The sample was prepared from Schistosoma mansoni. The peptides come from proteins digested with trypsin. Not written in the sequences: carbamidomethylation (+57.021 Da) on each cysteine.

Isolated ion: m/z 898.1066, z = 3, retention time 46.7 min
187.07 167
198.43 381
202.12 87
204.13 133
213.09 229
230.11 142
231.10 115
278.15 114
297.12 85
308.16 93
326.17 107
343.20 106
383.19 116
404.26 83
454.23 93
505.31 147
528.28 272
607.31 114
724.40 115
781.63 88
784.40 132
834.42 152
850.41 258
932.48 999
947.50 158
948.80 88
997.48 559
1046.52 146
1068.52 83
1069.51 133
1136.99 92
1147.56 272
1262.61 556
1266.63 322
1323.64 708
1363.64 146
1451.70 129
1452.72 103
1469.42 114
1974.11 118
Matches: {"SPSKQPTSLSSTQSETNPDLSELMK": "good, 90%"}
Modified residues: none; Molecular formula: C111H186N30O45S; Precursor error: +2.6 ppm; Explained intensity: 28%; Backbone bonds with an ion: 7 of 24; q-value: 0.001; Protein: Putative arf gtpase-activating protein (A0A3Q0KTV1); Protein positions: 421-445; Organism: Schistosoma mansoni; Order not fixed by the main ion series: S1-Q5, P6-Q13, S14-E15, P18-L20, S21-L23, M24-K25
Marked peaks: y8 (932.48) | y10 (1147.56) | b5 (528.28) | y12 (1363.64) | y9 (1046.52) | b4-NH3 (383.19) | y5 (607.31) | y2 (278.15) | int PDL (326.17)